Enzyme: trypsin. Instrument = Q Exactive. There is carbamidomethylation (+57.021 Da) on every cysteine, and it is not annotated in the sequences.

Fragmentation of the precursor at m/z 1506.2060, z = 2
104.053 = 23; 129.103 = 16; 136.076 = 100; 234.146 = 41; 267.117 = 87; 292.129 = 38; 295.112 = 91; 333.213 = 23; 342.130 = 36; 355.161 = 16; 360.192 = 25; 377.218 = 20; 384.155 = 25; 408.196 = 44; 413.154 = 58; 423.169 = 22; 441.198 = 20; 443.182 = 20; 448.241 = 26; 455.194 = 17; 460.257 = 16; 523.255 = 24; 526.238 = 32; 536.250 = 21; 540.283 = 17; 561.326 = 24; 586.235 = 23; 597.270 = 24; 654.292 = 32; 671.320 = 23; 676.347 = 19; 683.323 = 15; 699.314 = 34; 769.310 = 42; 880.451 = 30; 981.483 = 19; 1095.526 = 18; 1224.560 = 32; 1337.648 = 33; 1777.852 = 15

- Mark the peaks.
  - 234.15: y2 +SK
- 333.21: y3 +V
- 448.24: y4 +D
- 561.33: y5 +L
- 676.35: y6 +D
- 880.45: y8 +GF
- 981.48: y9 +T
- 1095.53: y10 +N
- 1224.56: y11 +E
- 1337.65: y12 +L
- 1777.85: y16
- 295.11: b2 +MY
- 408.20: b3 +L
- 536.25: b5 +AG
- 699.31: b6 +Y
- 129.10: y1-H2O
- 267.12: a2
- 671.32: a6
- 292.13: int(AGY)
- 342.13: int(PED)
- 384.16: int(GYY)
- 441.20: int(PEDV)
- 455.19: int(AGYY)
- 683.32: int(PEDVLE)
- 104.05: Imm-M
- 136.08: Imm-Y

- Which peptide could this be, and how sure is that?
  {"MYLAGYYPTSSPEDVLENTGFDLDVSK": "firm, 99%"}